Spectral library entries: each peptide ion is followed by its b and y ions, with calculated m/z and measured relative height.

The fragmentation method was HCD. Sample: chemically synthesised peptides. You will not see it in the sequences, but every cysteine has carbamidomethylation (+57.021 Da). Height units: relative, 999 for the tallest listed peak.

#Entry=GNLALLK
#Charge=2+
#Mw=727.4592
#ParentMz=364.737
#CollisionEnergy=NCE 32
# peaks
147.113: 999 "y1"
172.072: 687 "b2"
260.197: 987 "y2"
279.205: 15 "y5²⁺"
285.156: 88 "b3"
356.193: 21 "b4"
373.281: 502 "y3"
444.318: 453 "y4"
557.402: 165 "y5"

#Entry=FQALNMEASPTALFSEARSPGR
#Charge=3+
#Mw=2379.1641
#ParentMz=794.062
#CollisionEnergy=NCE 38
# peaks
165.100: 491 "y3²⁺"
175.119: 140 "y1"
276.134: 999 "b2"
322.185: 52 "y6²⁺"
329.193: 154 "y3"
347.171: 606 "b3"
416.225: 143 "y4"
460.255: 23 "b4"
503.757: 21 "y9²⁺"
560.299: 36 "y10²⁺"
595.817: 41 "y11²⁺"
643.363: 97 "y6"
646.341: 34 "y12²⁺"
694.868: 358 "y13²⁺"
705.339: 15 "b6"
738.384: 306 "y14²⁺"
772.406: 17 "y7"
773.902: 527 "y15²⁺"
838.424: 398 "y16²⁺"
859.438: 40 "y8"
903.944: 335 "y17²⁺"
960.965: 400 "y18²⁺"
1006.506: 46 "y9"
1017.507: 228 "y19²⁺"
1053.026: 268 "y20²⁺"
1119.591: 30 "y10"
1190.628: 20 "y11"
1388.728: 53 "y13"

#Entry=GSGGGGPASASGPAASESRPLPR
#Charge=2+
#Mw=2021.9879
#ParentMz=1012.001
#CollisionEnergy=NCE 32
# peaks
175.119: 182 "y1"
272.172: 375 "y2"
482.309: 999 "y4"
590.825: 114 "y11²⁺"
619.336: 159 "y12²⁺"
628.269: 102 "b9"
662.852: 94 "y13²⁺"
698.371: 197 "y14²⁺"
699.306: 163 "b10"
725.442: 608 "y6"
741.887: 161 "y15²⁺"
786.338: 110 "b11"
825.932: 357 "y17²⁺"
854.442: 242 "y18²⁺"
882.953: 168 "y19²⁺"
911.464: 115 "y20²⁺"
939.974: 356 "y21²⁺"
983.490: 194 "y22²⁺"
1237.665: 175 "y12"
1298.561: 172 "b17"
1324.697: 143 "y13"
1541.694: 229 "b19"

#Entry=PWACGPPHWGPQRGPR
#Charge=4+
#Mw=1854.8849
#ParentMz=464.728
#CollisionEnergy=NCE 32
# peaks
175.119: 64 "y1"
272.172: 24 "y2"
284.139: 260 "b2"
329.193: 41 "y3"
355.176: 41 "b3"
355.706: 35 "y6²⁺"
364.193: 43 "y9³⁺"
384.217: 235 "y7²⁺"
396.544: 63 "y10³⁺"
428.895: 249 "y11³⁺"
447.902: 171 "y12³⁺"
452.200: 33 "b8²⁺"
477.257: 540 "y8²⁺"
501.246: 348 "y13³⁺"
524.925: 390 "y14³⁺"
545.786: 280 "y9²⁺"
572.229: 215 "b5"
586.951: 133 "y15³⁺"
594.313: 677 "y10²⁺"
642.839: 383 "y11²⁺"
671.350: 999 "y12²⁺"
751.365: 534 "y13²⁺"
786.884: 368 "y14²⁺"

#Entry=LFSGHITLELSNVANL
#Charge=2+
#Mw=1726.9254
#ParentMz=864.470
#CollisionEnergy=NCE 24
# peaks
132.102: 29 "y1"
246.145: 542 "y2"
261.160: 47 "b2"
317.182: 309 "y3"
348.192: 17 "b3"
416.250: 79 "y4"
499.769: 50 "b9²⁺"
530.293: 48 "y5"
542.272: 49 "b5"
556.311: 177 "b10²⁺"
599.827: 142 "b11²⁺"
617.325: 94 "y6"
655.356: 137 "b6"
656.848: 545 "b12²⁺"
690.878: 13 "y13²⁺"
706.383: 999 "b13²⁺"
730.409: 52 "y7"
734.394: 24 "y14²⁺"
741.901: 261 "b14²⁺"
756.404: 113 "b7"
798.923: 203 "b15²⁺"
807.928: 14 "y15²⁺"
859.452: 34 "y8"
869.488: 173 "b8"
972.536: 16 "y9"
998.531: 343 "b9"
1073.584: 12 "y10"
1111.615: 345 "b10"
1198.647: 162 "b11"
1312.690: 219 "b12"
1411.758: 383 "b13"
1467.780: 15 "y14"
1482.795: 297 "b14"

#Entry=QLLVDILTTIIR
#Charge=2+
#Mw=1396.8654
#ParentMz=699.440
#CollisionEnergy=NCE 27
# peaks
175.119: 63 "y1"
242.150: 403 "b2"
288.203: 63 "y2"
355.234: 399 "b3"
401.287: 43 "y3"
454.302: 96 "b4"
502.335: 123 "y4"
522.327: 11 "y9²⁺"
569.329: 65 "b5"
578.869: 9 "y10²⁺"
603.382: 398 "y5"
682.413: 57 "b6"
716.466: 550 "y6"
795.497: 9 "b7"
829.551: 313 "y7"
944.578: 999 "y8"
1043.646: 613 "y9"
1156.730: 567 "y10"
1269.814: 18 "y11"

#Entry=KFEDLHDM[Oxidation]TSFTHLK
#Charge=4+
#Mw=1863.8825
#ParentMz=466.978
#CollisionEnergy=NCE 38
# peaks
147.113: 999 "y1"
199.132: 179 "y3²⁺"
249.655: 183 "y4²⁺"
260.197: 804 "y2"
366.706: 164 "y6²⁺"
397.256: 693 "y3"
443.209: 692 "b7²⁺"
449.224: 125 "y11³⁺"
498.303: 787 "y4"
516.726: 230 "b8²⁺"
520.240: 385 "b4"
633.324: 146 "b5"
645.372: 494 "y5"
732.404: 347 "y6"
833.452: 176 "y7"

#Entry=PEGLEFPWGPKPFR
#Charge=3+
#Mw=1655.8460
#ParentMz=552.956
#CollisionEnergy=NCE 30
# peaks
175.119: 59 "y1"
227.103: 460 "b2"
284.124: 181 "b3"
322.187: 10 "y2"
322.698: 52 "y5²⁺"
351.208: 109 "y6²⁺"
397.208: 80 "b4"
419.240: 185 "y3"
444.248: 36 "y7²⁺"
492.774: 610 "y8²⁺"
526.251: 74 "b5"
566.309: 454 "y9²⁺"
630.830: 264 "y10²⁺"
644.388: 161 "y5"
673.319: 132 "b6"
687.372: 109 "y11²⁺"
701.409: 257 "y6"
715.883: 999 "y12²⁺"
770.372: 34 "b7"
780.404: 499 "y13²⁺"
887.489: 91 "y7"
984.541: 352 "y8"
1013.473: 9 "b9"
1131.610: 51 "y9"
1260.652: 19 "y10"

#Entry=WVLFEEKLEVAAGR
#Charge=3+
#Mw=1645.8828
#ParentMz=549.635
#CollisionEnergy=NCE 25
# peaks
175.119: 5 "y1"
187.611: 5 "y4²⁺"
232.140: 14 "y2"
237.145: 11 "y5²⁺"
286.155: 200 "b2"
301.666: 2 "y6²⁺"
303.178: 29 "y3"
358.208: 5 "y7²⁺"
374.215: 65 "y4"
399.239: 32 "b3"
422.256: 10 "y8²⁺"
466.747: 2 "b7²⁺"
473.283: 64 "y5"
486.777: 38 "y9²⁺"
546.307: 4 "b4"
551.299: 59 "y10²⁺"
587.811: 9 "b9²⁺"
602.326: 61 "y6"
624.833: 289 "y11²⁺"
637.345: 4 "b10²⁺"
672.864: 12 "b11²⁺"
675.350: 5 "b5"
681.375: 999 "y12²⁺"
708.382: 1 "b12²⁺"
715.410: 53 "y7"
730.909: 147 "y13²⁺"
736.893: 1 "b13²⁺"
804.393: 3 "b6"
843.505: 13 "y8"
932.488: 3 "b7"
972.547: 11 "y9"
1045.572: 2 "b8"
1101.590: 7 "y10"
1174.614: 5 "b9"
1248.658: 2 "y11"
1273.683: 1 "b10"

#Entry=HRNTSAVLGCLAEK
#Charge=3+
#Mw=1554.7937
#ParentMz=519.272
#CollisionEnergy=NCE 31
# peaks
147.113: 145 "y1"
255.133: 21 "b4²⁺"
276.155: 70 "y2"
298.649: 207 "b5²⁺"
334.167: 694 "b6²⁺"
347.193: 110 "y3"
383.701: 564 "b7²⁺"
395.710: 114 "y7²⁺"
440.243: 148 "b8²⁺"
460.277: 73 "y4"
468.754: 58 "b9²⁺"
548.769: 66 "b10²⁺"
596.290: 91 "b5"
605.311: 24 "b11²⁺"
620.307: 119 "y5"
667.327: 760 "b6"
677.329: 999 "y6"
709.875: 22 "y13²⁺"
766.395: 473 "b7"
790.413: 772 "y7"
889.481: 163 "y8"
960.518: 31 "y9"

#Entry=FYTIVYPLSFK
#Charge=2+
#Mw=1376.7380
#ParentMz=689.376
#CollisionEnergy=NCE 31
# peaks
147.113: 46 "y1"
294.181: 74 "y2"
311.139: 481 "b2"
377.710: 5 "y6²⁺"
381.213: 209 "y3"
412.187: 337 "b3"
483.787: 8 "y8²⁺"
494.297: 31 "y4"
591.350: 999 "y5"
624.339: 12 "b5"
754.413: 723 "y6"
853.482: 819 "y7"
966.566: 352 "y8"
1067.614: 696 "y9"
1230.677: 42 "y10"

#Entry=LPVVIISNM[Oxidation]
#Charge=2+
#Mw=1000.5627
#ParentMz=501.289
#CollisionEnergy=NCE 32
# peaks
166.053: 999 "y1"
211.144: 311 "b2"
280.096: 126 "y2"
310.213: 212 "b3"
367.128: 141 "y3"
409.281: 930 "b4"
522.365: 600 "b5"

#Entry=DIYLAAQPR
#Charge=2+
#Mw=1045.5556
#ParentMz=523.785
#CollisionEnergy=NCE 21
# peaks
229.118: 430 "b2"
272.172: 234 "y2"
392.182: 501 "b3"
400.230: 135 "y3"
409.730: 488 "y7²⁺"
471.267: 579 "y4"
542.305: 999 "y5"
576.303: 185 "b5"
647.340: 105 "b6"
655.389: 499 "y6"
818.452: 468 "y7"